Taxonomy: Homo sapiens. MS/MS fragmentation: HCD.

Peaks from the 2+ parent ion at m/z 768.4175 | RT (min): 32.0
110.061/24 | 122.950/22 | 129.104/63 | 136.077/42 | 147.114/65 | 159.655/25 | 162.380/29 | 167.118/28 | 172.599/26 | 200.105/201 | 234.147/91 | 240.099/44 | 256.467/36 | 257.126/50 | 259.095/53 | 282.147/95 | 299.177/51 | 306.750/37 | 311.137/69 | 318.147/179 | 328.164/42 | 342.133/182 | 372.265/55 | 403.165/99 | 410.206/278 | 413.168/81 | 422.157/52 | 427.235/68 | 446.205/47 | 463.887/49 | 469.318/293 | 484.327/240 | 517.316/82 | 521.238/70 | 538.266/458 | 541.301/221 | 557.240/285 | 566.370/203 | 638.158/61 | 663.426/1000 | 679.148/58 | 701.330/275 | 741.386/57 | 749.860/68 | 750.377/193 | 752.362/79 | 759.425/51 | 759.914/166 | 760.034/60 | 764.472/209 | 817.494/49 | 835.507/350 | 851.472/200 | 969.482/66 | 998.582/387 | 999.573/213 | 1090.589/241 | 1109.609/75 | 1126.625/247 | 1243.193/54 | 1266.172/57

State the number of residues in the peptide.
Its length is 14 residues.

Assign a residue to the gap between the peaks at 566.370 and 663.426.
For a gap of 97.056, the match is proline (P), with residue mass 97.053.

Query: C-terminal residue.
K, that is, lysine.

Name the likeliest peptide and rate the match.
[Gln->pyro-Glu]-QVAQQYATPPPPKK (99%)

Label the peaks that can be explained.
147.11 -> y1 +K, 372.27 -> y3 +PK, 469.32 -> y4 +P, 566.37 -> y5 +P, 663.43 -> y6 +P, 764.47 -> y7 +T, 835.51 -> y8 +A, 998.58 -> y9 +Y, 1126.63 -> y10 +Q, 282.15 -> b3 +[Gln->pyro-Glu]-QVA, 410.21 -> b4 +Q, 538.27 -> b5 +Q, 701.33 -> b6 +Y, 129.10 -> y1-H2O, 817.49 -> y8-H2O, 1109.61 -> y10-NH3, 521.24 -> b5-NH3, 759.91 -> prec-NH3²⁺, 200.11 -> int(AQ), 257.13 -> int(QQ), 328.16 -> int(AQQ), 427.24 -> int(VAQQ), 517.32 -> int(PPPPK), 136.08 -> immonium Y